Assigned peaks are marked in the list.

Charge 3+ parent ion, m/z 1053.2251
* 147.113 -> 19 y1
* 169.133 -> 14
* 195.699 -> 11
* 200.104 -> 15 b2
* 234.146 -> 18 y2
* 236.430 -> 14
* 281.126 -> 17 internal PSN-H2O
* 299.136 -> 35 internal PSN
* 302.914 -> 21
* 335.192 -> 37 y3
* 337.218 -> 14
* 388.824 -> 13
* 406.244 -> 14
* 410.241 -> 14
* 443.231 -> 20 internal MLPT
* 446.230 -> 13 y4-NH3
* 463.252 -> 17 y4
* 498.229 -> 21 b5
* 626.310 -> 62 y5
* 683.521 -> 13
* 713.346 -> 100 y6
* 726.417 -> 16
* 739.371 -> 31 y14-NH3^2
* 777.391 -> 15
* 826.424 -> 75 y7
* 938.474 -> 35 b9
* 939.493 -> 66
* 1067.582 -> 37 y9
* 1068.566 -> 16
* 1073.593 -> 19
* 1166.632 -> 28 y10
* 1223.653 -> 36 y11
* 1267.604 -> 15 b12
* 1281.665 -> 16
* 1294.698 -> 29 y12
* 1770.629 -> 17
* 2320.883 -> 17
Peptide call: AQPSNPVMLPTMIGLLAEAGVQLLSYQTSK
Assignment confidence: 0.99
Mods: none
Precursor mass error: -0.9 ppm
Explained intensity: 68%
Bond coverage: 15 of 29
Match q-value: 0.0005
Species: Cricetulus griseus
Measured neutral mass: 3156.653 Da

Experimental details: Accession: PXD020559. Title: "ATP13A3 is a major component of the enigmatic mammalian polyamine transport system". Organism: Cricetulus griseus. Conditions of this sample: strain: CHO cells; material: cells; extract: membrane fraction. The digesting enzyme was trypsin. What were the spectra measured on? Q Exactive HF. Fragment m/z values are singly charged equivalents where a charge could be assigned, and as recorded otherwise.